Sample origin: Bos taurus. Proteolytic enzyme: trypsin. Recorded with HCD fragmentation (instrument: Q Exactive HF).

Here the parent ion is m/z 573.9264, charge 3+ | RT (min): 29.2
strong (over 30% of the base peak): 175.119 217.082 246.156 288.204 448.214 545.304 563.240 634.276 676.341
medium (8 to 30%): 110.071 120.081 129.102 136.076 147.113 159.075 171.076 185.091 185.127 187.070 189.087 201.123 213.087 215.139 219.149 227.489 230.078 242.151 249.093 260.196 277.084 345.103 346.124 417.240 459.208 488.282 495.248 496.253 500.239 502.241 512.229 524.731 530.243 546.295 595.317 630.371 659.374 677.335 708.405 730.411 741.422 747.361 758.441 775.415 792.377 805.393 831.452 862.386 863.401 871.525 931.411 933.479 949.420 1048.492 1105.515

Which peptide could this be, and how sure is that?
SEELAVNDDLADSDAR [almost certain, 99%]

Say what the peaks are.
175.12: y1, 246.16: y2, 448.21: y4, 563.24: y5, 634.28: y6, 747.36: y7, 862.39: y8, 217.08: b2, 346.12: b3, 459.21: b4, 530.24: b5, 512.23: b5-H2O, 189.09: a2, 345.10: int NDD

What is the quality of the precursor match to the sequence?
Since the calculated m/z is 573.9271, the error works out to -1.2 ppm.

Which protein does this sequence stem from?
Annexin A1 (ANXA1, P46193), residues 189 to 204 (other genes whose proteins hold it: 1).